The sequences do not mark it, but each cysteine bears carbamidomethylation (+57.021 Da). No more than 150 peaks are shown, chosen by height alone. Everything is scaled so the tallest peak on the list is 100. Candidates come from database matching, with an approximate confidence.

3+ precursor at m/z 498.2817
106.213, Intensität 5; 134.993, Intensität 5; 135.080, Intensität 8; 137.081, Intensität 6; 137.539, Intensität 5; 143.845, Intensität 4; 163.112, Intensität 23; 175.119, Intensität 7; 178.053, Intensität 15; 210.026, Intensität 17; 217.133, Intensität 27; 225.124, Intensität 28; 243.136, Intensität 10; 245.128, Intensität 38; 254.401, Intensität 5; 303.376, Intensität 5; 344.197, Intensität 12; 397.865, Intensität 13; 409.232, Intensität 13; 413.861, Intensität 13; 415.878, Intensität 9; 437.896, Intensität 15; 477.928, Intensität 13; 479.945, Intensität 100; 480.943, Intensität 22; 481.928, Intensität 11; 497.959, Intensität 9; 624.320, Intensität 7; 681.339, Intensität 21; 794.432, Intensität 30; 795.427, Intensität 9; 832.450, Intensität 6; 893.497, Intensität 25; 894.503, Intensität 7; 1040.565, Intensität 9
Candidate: [Acetyl]-SLLPFVLGNTPHR
Posterior probability: 99%
Precursor mass error: +2.3 ppm | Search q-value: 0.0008 | Order not fixed by the main ion series: S1-L2, L3-P4, N9-T10, P11-H12
Annotated peaks: 175.119: y1 +R | 409.232: y3 +PH | 624.320: y5 +NT | 681.339: y6 +G | 794.432: y7 +L | 893.497: y8 +V | 1040.565: y9 +F | 243.136: b2 +[Acetyl]-SL | 225.124: b2-H2O | 344.197: int(PFV) | 894.503: y8 13C

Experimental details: Digestion of the proteins employed trypsin. Instrument and fragmentation method: Q Exactive, HCD.